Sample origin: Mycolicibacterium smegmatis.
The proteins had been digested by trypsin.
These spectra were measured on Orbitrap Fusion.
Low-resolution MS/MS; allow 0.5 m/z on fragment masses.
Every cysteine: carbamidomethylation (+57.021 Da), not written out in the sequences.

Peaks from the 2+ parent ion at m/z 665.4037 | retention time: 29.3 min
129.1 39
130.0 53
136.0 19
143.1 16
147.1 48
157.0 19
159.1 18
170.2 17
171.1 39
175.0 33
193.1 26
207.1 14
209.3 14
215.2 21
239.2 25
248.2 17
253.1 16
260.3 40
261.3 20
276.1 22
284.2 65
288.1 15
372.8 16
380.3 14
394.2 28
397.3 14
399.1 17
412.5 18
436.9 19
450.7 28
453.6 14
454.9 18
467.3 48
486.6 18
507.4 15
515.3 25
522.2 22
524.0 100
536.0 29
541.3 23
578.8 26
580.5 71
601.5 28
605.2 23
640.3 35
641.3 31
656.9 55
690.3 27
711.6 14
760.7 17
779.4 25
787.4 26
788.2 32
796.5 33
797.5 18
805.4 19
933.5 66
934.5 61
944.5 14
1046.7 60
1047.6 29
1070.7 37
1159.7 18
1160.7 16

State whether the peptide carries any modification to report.
Negative.

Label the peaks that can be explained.
524.0: y9++; 580.5: y10++; 933.5: y8; 284.2: b3; 1046.7: y9; 467.3: y8++; 147.1: y1; 260.3: y2; 171.1: b2; 129.1: y1-H2O; 1070.7: b10; 640.3: y6; 796.5: y7; 536.0: b10++; 1047.6: y9 isotope; 787.4: b7; 779.4: y7-NH3; 1159.7: y10; 797.5: y7 isotope; 1160.7: y10 isotope; 143.1: a2; 397.3: b4

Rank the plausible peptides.
VAILHRPGPELK - confident, 99%

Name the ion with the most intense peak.
The m/z 524.0 peak is y9++, meaning the last 9 residues (LHRPGPELK), charge 2+.

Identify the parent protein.
Arginine deiminase (arcA, I7GE59), residues 17 to 28.

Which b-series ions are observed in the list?
b2, b3, b4, b7 and b10.

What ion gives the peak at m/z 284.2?
The m/z 284.2 peak is b3, meaning the first 3 residues (VAI), charge 1+.